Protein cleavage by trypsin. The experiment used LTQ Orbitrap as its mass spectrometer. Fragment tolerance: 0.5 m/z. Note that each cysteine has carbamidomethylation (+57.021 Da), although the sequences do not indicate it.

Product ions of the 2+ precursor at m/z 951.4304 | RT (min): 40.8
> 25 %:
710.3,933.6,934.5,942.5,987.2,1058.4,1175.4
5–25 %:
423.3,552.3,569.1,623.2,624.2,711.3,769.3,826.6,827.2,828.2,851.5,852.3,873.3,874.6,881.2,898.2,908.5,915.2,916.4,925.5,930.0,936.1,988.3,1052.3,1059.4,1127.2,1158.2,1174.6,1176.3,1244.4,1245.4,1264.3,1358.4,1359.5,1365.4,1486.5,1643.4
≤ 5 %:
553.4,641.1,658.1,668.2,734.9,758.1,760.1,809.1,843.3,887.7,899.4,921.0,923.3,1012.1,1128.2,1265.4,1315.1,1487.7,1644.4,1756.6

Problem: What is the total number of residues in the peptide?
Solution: 16 residues.

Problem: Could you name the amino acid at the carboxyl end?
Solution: R = arginine.

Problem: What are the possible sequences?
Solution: QASEQNWANYSAEQNR[+6.0201]
Estimated probability: 99%

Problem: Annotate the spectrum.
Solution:
423.3 → y3
552.3 → y4
553.4 → y4 iso1
623.2 → y5
624.2 → y5 iso1
641.1 → b6-NH3
658.1 → b6
710.3 → y6
711.3 → y6 iso1
827.2 → b7-NH3
828.2 → b7-NH3 iso1
873.3 → y7
898.2 → b8-NH3
915.2 → b8
942.5 → parent-H2O 2+
987.2 → y8
988.3 → y8 iso1
1058.4 → y9
1059.4 → y9 iso1
1174.6 → b10-H2O
1175.4 → b10-NH3
1176.3 → b10-NH3 iso1
1244.4 → y10
1245.4 → y10 iso1
1358.4 → y11
1359.5 → y11 iso1
1486.5 → y12
1487.7 → y12 iso1
1756.6 → y15-NH3

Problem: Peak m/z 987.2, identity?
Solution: The signal at m/z 987.2 corresponds to y8, namely the last 8 residues (NYSAEQNR), charge 1+.

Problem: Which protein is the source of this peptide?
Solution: Gap junction alpha-1 protein (Gja1, P23242), residues 304 to 319.

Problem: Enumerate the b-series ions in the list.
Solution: b6 and b8.